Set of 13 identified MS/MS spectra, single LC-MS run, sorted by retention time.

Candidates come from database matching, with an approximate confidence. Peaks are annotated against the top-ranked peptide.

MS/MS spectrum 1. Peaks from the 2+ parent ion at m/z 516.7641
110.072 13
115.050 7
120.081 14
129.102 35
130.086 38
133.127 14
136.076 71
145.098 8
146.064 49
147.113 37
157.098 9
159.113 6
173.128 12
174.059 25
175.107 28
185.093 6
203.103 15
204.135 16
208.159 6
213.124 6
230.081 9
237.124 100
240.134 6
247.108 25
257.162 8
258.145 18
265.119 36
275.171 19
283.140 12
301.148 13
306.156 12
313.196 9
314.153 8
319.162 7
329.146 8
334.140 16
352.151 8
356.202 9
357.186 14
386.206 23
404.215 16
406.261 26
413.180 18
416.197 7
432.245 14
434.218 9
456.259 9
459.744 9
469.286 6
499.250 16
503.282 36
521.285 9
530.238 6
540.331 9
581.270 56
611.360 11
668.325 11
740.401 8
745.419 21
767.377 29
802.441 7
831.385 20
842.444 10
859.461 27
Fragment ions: 147.11 [y1 +K]; 275.17 [y2 +Q]; 404.22 [y3 +E]; 503.28 [y4 +V]; 745.42 [y5 +K(gg)]; 859.46 [y6 +N]; 174.06 [b1 +(ac)-M]; 530.24 [b3 +NK(gg)]; 129.10 [y1-18]; 130.09 [y1-17]; 257.16 [y2-18]; 258.15 [y2-17]; 386.21 [y3-18]; 842.44 [y6-17]; 306.16 [b4-18^2+]; 146.06 [a1]; 456.26 [internal NK(gg)V]
Assignment: (ac)-MNK(gg)VEQK
Posterior probability: 99%
Molecular formula: C42H73N13O15S | Precursor mass error: +6.5 ppm | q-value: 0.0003

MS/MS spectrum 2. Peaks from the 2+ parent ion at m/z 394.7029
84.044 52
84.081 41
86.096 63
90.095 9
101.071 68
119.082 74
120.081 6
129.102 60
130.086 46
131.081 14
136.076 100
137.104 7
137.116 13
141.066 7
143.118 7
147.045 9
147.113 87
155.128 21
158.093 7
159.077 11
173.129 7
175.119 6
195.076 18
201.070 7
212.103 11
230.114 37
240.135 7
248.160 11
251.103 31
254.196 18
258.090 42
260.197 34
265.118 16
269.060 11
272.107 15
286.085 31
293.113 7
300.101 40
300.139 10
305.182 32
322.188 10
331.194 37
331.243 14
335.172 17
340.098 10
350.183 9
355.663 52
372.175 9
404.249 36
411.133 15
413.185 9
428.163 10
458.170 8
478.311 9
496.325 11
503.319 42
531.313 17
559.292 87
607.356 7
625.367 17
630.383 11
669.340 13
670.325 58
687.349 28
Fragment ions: 147.11 [y1 +K]; 248.16 [y2 +T]; 305.18 [y3 +G]; 404.25 [y4 +V]; 503.32 [y5 +V]; 286.09 [b2 +GC[+125.0477]]; 129.10 [y1-18]; 130.09 [y1-17]; 258.09 [a2]; 84.08 [Imm-K-17]
Assignment: GC[+125.0477]VVGTK
Posterior probability: 90%

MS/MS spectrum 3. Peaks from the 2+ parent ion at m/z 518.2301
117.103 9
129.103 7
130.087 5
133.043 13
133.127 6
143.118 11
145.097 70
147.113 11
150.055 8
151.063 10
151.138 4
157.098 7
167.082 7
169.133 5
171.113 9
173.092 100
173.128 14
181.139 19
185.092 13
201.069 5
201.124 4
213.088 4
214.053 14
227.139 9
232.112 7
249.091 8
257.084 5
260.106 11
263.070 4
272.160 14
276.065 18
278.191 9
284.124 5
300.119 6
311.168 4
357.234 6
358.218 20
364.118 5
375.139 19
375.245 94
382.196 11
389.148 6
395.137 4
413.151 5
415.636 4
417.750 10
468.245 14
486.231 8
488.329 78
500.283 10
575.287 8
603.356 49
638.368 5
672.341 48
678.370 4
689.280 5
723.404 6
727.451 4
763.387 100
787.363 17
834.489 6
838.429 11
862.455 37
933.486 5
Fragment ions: 147.11 [y1 +K]; 575.29 [y4 +SC[+125.0477]L]; 672.34 [y5 +P]; 787.36 [y6 +D]; 249.09 [b2 +TM[+15.9949]]; 364.12 [b3 +D]; 129.10 [y1-18]; 130.09 [y1-17]; 185.09 [b2-64]; 300.12 [b3-64]; 486.23 [precursor-64^2+]
Assignment: TM[+15.9949]DPSC[+125.0477]LK
Posterior probability: 90%

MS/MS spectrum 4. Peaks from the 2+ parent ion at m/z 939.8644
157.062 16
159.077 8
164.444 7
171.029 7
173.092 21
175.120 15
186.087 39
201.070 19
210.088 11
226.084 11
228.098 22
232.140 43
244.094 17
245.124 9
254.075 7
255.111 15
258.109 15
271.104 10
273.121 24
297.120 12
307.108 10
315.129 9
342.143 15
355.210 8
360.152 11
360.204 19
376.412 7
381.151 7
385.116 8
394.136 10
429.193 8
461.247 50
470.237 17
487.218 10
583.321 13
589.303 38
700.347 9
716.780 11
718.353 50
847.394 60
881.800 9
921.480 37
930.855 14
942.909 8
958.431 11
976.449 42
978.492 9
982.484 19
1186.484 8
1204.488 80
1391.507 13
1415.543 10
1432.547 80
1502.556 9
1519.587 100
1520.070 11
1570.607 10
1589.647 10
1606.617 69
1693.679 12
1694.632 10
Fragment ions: 175.12 [y1 +R]; 232.14 [y2 +G]; 360.20 [y3 +Q]; 461.25 [y4 +T]; 589.30 [y5 +Q]; 718.35 [y6 +E]; 847.39 [y7 +E]; 976.45 [y8 +E]; 1204.49 [y9 +C[+125.0477]]; 1432.55 [y10 +C[+125.0477]]; 716.78 [y10^2+]; 1519.59 [y11 +S]; 1606.62 [y12 +S]; 186.09 [b3 +GGA]; 273.12 [b4 +S]; 360.15 [b5 +S]; 700.35 [y6-18]; 958.43 [y8-18]; 1186.48 [y9-18]; 1415.54 [y10-17]; 1502.56 [y11-17]; 255.11 [b4-18]; 342.14 [b5-18]; 245.12 [a4]; 930.86 [precursor-18^2+]; 159.08 [internal AS]; 258.11 [internal EQ]; 487.22 [internal EQTQ]
Assignment: GGASSSC[+125.0477]C[+125.0477]EEEQTQGR
Posterior probability: 90%

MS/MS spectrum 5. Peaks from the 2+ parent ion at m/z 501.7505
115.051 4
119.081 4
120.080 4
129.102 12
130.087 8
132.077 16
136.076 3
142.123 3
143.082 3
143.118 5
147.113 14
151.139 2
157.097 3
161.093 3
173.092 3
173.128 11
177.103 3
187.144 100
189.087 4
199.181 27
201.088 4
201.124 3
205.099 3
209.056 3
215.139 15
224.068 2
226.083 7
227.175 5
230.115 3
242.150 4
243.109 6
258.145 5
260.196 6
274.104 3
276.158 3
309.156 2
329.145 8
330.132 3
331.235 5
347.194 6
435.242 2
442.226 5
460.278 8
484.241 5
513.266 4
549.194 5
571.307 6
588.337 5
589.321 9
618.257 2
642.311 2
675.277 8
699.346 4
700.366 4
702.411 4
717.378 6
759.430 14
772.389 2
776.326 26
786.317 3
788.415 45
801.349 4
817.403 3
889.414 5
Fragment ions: 147.11 [y1 +K]; 618.26 [y4 +DC[+125.0477]Q]; 675.28 [y5 +G]; 776.33 [y6 +T]; 889.41 [y7 +L]; 227.18 [b2 +LL]; 129.10 [y1-18]; 130.09 [y1-17]; 258.15 [y2-17]; 199.18 [a2]
Assignment: LLTGDC[+125.0477]QK
Posterior probability: 90%
Probably mixed in: TIAEQLAEK, charge 2, m/z 501.78; its peaks: 215.14 [b2]; 276.16 [y2]; 347.19 [y3]; 460.28 [y4]; 588.34 [y5]; 717.38 [y6]; 788.42 [y7]

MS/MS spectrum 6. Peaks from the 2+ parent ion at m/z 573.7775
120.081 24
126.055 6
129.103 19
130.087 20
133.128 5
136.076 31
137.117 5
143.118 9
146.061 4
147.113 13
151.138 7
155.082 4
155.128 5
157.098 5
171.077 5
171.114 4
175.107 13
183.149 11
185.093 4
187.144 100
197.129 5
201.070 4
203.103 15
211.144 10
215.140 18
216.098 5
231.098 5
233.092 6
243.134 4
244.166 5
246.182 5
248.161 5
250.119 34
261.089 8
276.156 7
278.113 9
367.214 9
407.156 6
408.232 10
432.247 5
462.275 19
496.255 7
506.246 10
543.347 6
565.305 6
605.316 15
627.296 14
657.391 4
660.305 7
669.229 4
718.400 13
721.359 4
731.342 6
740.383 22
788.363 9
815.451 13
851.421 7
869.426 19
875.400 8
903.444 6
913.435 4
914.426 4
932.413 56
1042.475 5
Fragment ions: 147.11 [y1 +K]; 246.18 [y2 +V]; 432.25 [y4 +GE]; 660.31 [y5 +C[+125.0477]]; 731.34 [y6 +A]; 788.36 [y7 +G]; 875.40 [y8 +S]; 932.41 [y9 +G]; 215.14 [b2 +TL]; 129.10 [y1-18]; 130.09 [y1-17]; 197.13 [b2-18]; 187.14 [a2]; 244.17 [a3]; 216.10 [internal SGA]
Assignment: TLGSGAC[+125.0477]GEVK
Posterior probability: 90%
Probably mixed in: TTGDKTVEAPLVTEEK, charge 3, m/z 573.30; its peaks: 203.10 [b2]; 276.16 [y2]; 506.25 [y4]; 605.32 [y5]; 718.40 [y6]; 815.45 [y7]; 903.44 [b9]

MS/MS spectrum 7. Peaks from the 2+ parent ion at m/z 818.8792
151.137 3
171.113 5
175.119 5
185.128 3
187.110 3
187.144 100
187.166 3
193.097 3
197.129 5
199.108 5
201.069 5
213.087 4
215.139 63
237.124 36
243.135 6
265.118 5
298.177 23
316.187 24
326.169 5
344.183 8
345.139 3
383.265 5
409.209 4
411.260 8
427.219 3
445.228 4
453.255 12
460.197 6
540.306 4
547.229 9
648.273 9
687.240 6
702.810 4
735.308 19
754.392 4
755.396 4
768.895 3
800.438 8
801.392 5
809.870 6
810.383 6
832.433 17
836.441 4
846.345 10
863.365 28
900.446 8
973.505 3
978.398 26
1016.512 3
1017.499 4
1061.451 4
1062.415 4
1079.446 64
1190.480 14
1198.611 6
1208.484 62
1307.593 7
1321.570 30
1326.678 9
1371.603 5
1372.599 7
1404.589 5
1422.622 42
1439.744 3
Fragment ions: 175.12 [y1 +R]; 460.20 [y3 +GC[+125.0477]]; 547.23 [y4 +S]; 648.27 [y5 +T]; 735.31 [y6 +S]; 863.37 [y7 +Q]; 978.40 [y8 +D]; 1079.45 [y9 +T]; 1208.48 [y10 +E]; 1321.57 [y11 +L]; 1422.62 [y12 +T]; 215.14 [b2 +TL]; 316.19 [b3 +T]; 846.35 [y7-17]; 1062.42 [y9-17]; 1190.48 [y10-18]; 1404.59 [y12-18]; 702.81 [y12-18^2+]; 197.13 [b2-18]; 298.18 [b3-18]; 411.26 [b4-18]; 540.31 [b5-18]; 187.14 [a2]; 809.87 [precursor-18^2+]; 243.14 [internal LE]; 326.17 [internal TLE-18]; 344.18 [internal TLE]; 345.14 [internal TDQ]; 445.23 [internal TLET]
Assignment: TLTLETDQSTSGC[+125.0477]R
Posterior probability: 90%

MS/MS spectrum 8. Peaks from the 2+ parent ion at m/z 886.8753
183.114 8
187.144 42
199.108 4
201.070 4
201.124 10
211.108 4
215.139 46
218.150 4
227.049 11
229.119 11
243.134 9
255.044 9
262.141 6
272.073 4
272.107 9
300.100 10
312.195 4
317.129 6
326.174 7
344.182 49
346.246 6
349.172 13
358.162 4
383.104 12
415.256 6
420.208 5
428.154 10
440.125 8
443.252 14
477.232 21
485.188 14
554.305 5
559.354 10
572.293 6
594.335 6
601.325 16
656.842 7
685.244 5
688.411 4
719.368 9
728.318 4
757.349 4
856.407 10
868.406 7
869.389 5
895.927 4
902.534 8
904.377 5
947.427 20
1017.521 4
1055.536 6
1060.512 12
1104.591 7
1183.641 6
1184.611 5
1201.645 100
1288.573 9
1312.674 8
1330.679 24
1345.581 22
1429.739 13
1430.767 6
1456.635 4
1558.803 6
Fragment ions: 262.14 [y2 +DK]; 349.17 [y3 +S]; 420.21 [y4 +A]; 477.23 [y5 +G]; 719.37 [y6 +K[+114.0429]]; 947.43 [y7 +C[+125.0477]]; 1060.51 [y8 +I]; 1288.57 [y9 +C[+125.0477]]; 1345.58 [y10 +G]; 300.10 [b2 +C[+125.0477]A]; 428.15 [b3 +Q]; 485.19 [b4 +G]; 1456.64 [y11-17]; 728.32 [y11-18^2+]; 201.07 [a1]; 272.11 [a2]
Assignment: C[+125.0477]AQGC[+125.0477]IC[+125.0477]K[+114.0429]GASDK
Posterior probability: 90%

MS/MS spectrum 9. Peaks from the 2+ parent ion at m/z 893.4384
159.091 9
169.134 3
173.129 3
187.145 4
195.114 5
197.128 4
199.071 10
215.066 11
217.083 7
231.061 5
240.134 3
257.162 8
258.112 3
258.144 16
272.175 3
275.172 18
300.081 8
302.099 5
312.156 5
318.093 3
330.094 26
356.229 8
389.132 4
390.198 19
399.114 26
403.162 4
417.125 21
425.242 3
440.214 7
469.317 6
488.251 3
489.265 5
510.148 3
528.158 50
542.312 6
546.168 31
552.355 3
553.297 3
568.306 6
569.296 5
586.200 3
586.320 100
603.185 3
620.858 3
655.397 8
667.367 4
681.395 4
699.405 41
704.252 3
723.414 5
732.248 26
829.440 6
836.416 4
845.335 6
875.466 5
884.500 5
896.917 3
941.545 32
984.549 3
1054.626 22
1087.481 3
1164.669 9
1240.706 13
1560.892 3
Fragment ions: 275.17 [y2 +QK]; 390.20 [y3 +D]; 489.27 [y4 +V]; 586.32 [y5 +P]; 699.41 [y6 +L]; 941.55 [y7 +K(gg)]; 1054.63 [y8 +L]; 1240.71 [y9 +W]; 620.86 [y9^2+]; 215.07 [b2 +(ac)-GD]; 330.09 [b3 +D]; 417.13 [b4 +S]; 546.17 [b5 +E]; 732.25 [b6 +W]; 845.34 [b7 +L]; 257.16 [y2-18]; 258.14 [y2-17]; 568.31 [y5-18]; 569.30 [y5-17]; 681.40 [y6-18]; 399.11 [b4-18]; 528.16 [b5-18]; 302.10 [a3]; 389.13 [a4]; 704.25 [a6]; 169.13 [internal PV-28]; 197.13 [internal PV]; 199.07 [internal SE-18]; 217.08 [internal SE]; 231.06 [internal DD]; 300.08 [internal DDS-18]; 312.16 [internal PVD]; 318.09 [internal DDS]; 356.23 [internal LK(gg)]; 403.16 [internal SEW]; 425.24 [internal LPVD]; 440.21 [internal PVDQ]; 469.32 [internal LK(gg)L]; 542.31 [internal WLK(gg)]; 552.36 [internal K(gg)LPV]; 655.40 [internal WLK(gg)L]; 159.09 [Imm-W]
Assignment: (ac)-GDDSEWLK(gg)LPVDQK
Posterior probability: 99%
Molecular formula: C78H120N20O28 | Precursor mass error: +2.3 ppm | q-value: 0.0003

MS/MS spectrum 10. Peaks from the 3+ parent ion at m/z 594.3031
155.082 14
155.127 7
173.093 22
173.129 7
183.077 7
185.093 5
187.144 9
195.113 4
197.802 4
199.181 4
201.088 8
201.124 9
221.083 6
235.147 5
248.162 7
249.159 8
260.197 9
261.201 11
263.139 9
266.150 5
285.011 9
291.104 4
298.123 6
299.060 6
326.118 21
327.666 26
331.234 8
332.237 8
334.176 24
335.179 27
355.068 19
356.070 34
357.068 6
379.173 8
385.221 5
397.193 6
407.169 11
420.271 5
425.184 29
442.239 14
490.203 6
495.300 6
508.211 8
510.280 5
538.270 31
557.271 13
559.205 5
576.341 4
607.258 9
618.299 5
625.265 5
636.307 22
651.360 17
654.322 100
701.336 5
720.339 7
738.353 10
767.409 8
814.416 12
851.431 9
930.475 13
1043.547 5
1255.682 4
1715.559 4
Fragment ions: 248.16 [y2 +TK]; 385.22 [y3 +H]; 442.24 [y4 +G]; 557.27 [y5 +D]; 654.32 [y6 +P]; 327.67 [y6^2+]; 767.41 [y7 +I]; 930.48 [y8 +Y]; 1043.55 [y9 +I]; 201.09 [b2 +EA]; 625.27 [b5 +PC[+125.0477]V]; 738.35 [b6 +L]; 851.43 [b7 +I]; 636.31 [y6-18]; 183.08 [b2-18]; 607.26 [b5-18]; 720.34 [b6-18]; 173.09 [a2]; 407.17 [internal PDGH]; 425.18 [internal PC[+125.0477]V]; 538.27 [internal PC[+125.0477]VL]; 651.36 [internal PC[+125.0477]VLI]; 814.42 [internal PC[+125.0477]VLIY]
Assignment: EAPC[+125.0477]VLIYIPDGHTK
Posterior probability: 90%

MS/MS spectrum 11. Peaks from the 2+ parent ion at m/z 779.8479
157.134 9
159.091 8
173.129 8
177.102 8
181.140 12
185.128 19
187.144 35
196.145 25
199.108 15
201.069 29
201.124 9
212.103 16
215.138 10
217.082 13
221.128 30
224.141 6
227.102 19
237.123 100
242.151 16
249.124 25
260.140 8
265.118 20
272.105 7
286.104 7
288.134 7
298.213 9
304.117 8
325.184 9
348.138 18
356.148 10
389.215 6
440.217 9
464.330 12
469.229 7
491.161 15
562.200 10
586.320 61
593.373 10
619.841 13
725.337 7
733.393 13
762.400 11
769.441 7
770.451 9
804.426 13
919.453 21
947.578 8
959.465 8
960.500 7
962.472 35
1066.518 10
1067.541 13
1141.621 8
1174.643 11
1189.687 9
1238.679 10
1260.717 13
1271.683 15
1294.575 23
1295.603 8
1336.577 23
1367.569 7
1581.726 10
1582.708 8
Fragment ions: 586.32 [y5]; 733.39 [y6 +F]; 804.43 [y7 +A]; 919.45 [y8 +D]; 1066.52 [y9 +F]; 1294.58 [y10 +C[+125.0477]]; 265.12 [b2 +TY]; 237.12 [a2]; 325.18 [internal PNI]; 440.22 [internal PNID]; 491.16 [internal C[+125.0477]FD]; 562.20 [internal C[+125.0477]FDA]
Assignment: TYC[+125.0477]FDAFPNIDK
Posterior probability: 90%

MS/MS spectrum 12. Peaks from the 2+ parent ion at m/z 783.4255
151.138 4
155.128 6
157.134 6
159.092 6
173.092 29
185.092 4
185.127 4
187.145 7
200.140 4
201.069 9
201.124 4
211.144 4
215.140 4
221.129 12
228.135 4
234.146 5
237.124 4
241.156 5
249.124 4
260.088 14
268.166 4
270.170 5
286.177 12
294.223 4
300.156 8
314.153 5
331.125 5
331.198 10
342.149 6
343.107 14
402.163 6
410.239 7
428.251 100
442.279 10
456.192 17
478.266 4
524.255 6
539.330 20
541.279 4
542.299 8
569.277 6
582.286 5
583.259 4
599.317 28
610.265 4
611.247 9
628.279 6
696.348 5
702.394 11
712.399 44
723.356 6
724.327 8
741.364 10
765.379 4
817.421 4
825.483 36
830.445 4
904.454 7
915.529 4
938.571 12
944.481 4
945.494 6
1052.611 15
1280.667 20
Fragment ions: 234.15 [y2 +SK]; 331.20 [y3 +P]; 428.25 [y4 +P]; 542.30 [y5 +N]; 599.32 [y6 +G]; 712.40 [y7 +L]; 825.48 [y8 +I]; 938.57 [y9 +L]; 1052.61 [y10 +N]; 1280.67 [y11 +C[+125.0477]]; 173.09 [b2 +TA]; 286.18 [b3 +I]; 628.28 [b5 +C[+125.0477]N]; 741.36 [b6 +L]; 410.24 [y4-18]; 582.29 [y6-17]; 268.17 [b3-18]; 610.27 [b5-18]; 611.25 [b5-17]; 723.36 [b6-18]; 724.33 [b6-17]; 157.13 [internal AI-28]; 185.09 [internal PS]; 185.13 [internal AI]; 200.14 [internal NL-28]; 228.14 [internal NL]; 314.15 [internal IC[+125.0477]-28]; 342.15 [internal IC[+125.0477]]; 343.11 [internal C[+125.0477]N]; 456.19 [internal IC[+125.0477]N]; 569.28 [internal IC[+125.0477]NL]
Assignment: TAIC[+125.0477]NLILGNPPSK
Posterior probability: 90%

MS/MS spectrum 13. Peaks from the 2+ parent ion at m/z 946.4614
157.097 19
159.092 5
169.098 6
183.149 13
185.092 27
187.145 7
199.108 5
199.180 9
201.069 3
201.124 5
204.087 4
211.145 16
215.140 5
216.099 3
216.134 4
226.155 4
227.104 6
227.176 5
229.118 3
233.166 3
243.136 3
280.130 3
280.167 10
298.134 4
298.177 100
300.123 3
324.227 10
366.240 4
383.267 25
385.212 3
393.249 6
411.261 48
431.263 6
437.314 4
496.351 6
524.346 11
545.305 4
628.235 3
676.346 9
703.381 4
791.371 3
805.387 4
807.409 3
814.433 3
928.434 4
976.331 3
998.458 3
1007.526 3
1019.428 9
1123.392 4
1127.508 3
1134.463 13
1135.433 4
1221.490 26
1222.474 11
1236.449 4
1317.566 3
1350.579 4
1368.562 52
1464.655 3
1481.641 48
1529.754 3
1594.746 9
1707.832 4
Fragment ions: 431.26 [y4]; 545.31 [y5 +N]; 676.35 [y6 +M]; 791.37 [y7 +D]; 1019.43 [y8 +C[+125.0477]]; 1134.46 [y9 +D]; 1221.49 [y10 +S]; 1368.56 [y11 +F]; 1481.64 [y12 +I]; 185.09 [b2 +SP]; 298.18 [b3 +L]; 411.26 [b4 +I]; 524.35 [b5 +I]; 280.17 [b3-18]; 393.25 [b4-18]; 157.10 [a2]; 383.27 [a4]; 496.35 [a5]; 183.15 [internal PL-28]; 199.18 [internal LI-28]; 211.15 [internal PL]; 227.18 [internal LI]; 324.23 [internal PLI]; 437.31 [internal PLII]
Assignment: SPLIIFSDC[+125.0477]DMNNAVK
Posterior probability: 90%

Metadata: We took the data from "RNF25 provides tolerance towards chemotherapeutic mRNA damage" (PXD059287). The sample derives from Homo sapiens. Sample conditions: strain: HAP1; material: cells; dose: 5 µM; time: 4 hours; extract: diGly (ubiquitin remnant) peptide enrichment. The peptides come from proteins digested with trypsin. The fragmentation method was HCD, and the measurements were made on Q Exactive Plus.